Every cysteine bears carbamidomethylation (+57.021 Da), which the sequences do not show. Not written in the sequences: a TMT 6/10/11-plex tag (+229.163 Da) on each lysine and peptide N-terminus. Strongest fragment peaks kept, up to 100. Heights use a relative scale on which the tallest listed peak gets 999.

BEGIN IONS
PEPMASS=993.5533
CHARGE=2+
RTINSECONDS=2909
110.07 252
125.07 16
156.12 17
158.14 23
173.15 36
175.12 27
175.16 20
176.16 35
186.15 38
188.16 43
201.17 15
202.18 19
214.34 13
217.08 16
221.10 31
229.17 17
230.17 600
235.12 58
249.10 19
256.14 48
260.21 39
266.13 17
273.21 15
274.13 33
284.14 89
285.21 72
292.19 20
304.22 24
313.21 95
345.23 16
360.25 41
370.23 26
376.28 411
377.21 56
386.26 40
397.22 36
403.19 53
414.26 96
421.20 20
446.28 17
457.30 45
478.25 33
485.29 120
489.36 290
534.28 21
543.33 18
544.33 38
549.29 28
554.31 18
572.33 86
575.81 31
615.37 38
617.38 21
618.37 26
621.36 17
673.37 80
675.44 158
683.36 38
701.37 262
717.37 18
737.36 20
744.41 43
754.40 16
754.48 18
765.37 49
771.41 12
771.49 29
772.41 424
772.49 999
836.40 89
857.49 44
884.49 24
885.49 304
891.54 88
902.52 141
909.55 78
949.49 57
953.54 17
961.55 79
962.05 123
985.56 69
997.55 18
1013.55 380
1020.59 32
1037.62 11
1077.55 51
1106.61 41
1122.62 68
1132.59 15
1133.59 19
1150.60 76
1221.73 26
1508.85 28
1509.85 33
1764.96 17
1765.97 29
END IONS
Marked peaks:
imm H 110.07
intact tag 230.17
y1 376.28
b1 377.21
internal PWL 397.22
b2-CH4SO 414.26
internal HPW 421.20
b2 478.25
b3-CH4SO 485.29
y2 489.36
internal HPWL 534.28
b3 549.29
b4-CH4SO 572.33
y3 675.44
b5-CH4SO 701.37
y4-H2O 754.48
b5 765.37
b6-CH4SO 772.41
y4 772.49
b6 836.40
b7-CH4SO 885.49
y5 909.55
b7 949.49
precursor-CH4SO^2+ 961.55
precursor-CH4SO^2+ M+1 962.05
b8-CH4SO 1013.55
y6-NH3 1020.59
y6 1037.62
b8 1077.55
b9-CH4SO 1150.60
y8 1221.73
y11 1508.85
y11 M+1 1509.85
Rank 1: M[Oxidation]TASEALQHPWLK (prob. 0.99)
Chemical formula: C84[13C]8H146N20[15N]2O24S; Monoisotopic mass: 1985.0810 Da; Precursor mass error: +5.6 ppm; Bond coverage: 11 of 12; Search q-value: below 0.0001; From protein: Titin (Ttn, A2ASS6); Species: Mus musculus; Precursor neutral mass: 1985.092 Da; Stretches of unproven order: S4-E5

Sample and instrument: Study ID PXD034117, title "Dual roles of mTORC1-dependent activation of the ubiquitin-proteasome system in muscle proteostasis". This one is from Mus musculus. Conditions of this sample: material: skeletal muscle. The digesting enzyme was trypsin. Spectra were acquired on Q Exactive HF.